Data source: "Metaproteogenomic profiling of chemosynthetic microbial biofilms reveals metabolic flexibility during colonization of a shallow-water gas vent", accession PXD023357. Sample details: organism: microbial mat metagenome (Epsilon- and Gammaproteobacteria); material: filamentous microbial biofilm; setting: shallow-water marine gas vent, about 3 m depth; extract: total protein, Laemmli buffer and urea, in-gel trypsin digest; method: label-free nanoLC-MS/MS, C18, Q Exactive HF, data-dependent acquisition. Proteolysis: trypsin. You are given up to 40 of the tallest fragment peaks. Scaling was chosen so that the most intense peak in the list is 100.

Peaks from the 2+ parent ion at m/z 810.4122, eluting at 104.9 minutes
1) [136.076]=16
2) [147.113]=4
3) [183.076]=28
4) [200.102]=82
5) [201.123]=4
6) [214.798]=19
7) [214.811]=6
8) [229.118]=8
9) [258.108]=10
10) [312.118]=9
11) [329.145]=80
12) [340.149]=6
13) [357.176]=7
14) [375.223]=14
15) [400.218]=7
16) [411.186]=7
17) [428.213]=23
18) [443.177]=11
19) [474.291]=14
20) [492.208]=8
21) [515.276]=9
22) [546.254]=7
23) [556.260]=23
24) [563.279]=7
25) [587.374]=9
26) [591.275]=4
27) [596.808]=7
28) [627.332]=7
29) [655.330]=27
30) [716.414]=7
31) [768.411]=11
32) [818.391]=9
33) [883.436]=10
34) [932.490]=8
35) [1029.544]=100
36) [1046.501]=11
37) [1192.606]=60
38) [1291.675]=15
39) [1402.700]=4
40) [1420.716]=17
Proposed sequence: AQEVYPSEELVLDK (prob. 99%)
Modifications: none
Chemical formula: C72H114N16O26
Monoisotopic mass: 1618.8090 Da
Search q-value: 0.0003
Measured neutral mass: 1618.810 Da
Ions assigned:
m/z 136.076: immonium Y
m/z 147.113: y1
m/z 183.076: b2-NH3
m/z 200.102: b2
m/z 201.123: int. EV-CO
m/z 229.118: int. EV
m/z 258.108: int. QE
m/z 312.118: b3-NH3
m/z 329.145: b3
m/z 357.176: int. QEV
m/z 375.223: y3
m/z 400.218: a4
m/z 411.186: b4-NH3
m/z 428.213: b4
m/z 443.177: int. PSEE
m/z 474.291: y4
m/z 515.276: y9++
m/z 556.260: int. PSEEL
m/z 563.279: a5
m/z 587.374: y5
m/z 591.275: b5
m/z 596.808: y10++
m/z 655.330: int. PSEELV
m/z 716.414: y6
m/z 932.490: y8
m/z 1029.544: y9
m/z 1192.606: y10
m/z 1291.675: y11
m/z 1402.700: y12-H2O
m/z 1420.716: y12